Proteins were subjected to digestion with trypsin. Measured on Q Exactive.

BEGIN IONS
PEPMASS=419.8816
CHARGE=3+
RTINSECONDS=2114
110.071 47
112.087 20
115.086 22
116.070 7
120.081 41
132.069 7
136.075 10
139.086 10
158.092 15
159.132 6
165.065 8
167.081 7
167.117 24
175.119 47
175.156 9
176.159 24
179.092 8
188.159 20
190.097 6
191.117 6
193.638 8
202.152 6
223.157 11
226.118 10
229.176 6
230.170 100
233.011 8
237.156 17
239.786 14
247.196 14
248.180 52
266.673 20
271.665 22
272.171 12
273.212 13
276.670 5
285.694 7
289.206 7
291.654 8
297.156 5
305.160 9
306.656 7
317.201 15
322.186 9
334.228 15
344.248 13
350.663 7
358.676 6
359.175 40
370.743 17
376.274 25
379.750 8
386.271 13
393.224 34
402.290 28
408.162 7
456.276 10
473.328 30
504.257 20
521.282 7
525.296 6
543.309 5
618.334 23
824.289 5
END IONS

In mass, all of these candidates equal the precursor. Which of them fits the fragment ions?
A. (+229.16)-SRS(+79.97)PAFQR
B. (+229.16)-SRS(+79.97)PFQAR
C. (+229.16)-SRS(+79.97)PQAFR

C, i.e. (+229.16)-SRS(+79.97)PQAFR.

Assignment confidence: 99%
Labelled peaks: 112.09 [imm(R-NH3)], 120.08 [imm(F)], 158.09 [y1-NH3], 175.12 [y1], 230.17 [whole tag], 237.16 [b2^2], 271.67 [b3-H3PO4^2], 289.21 [a1], 297.16 [PQA internal], 305.16 [y2-NH3], 317.20 [b1], 322.19 [y2], 393.22 [y3], 456.28 [b2-NH3], 504.26 [y4-NH3], 521.28 [y4], 618.33 [y5]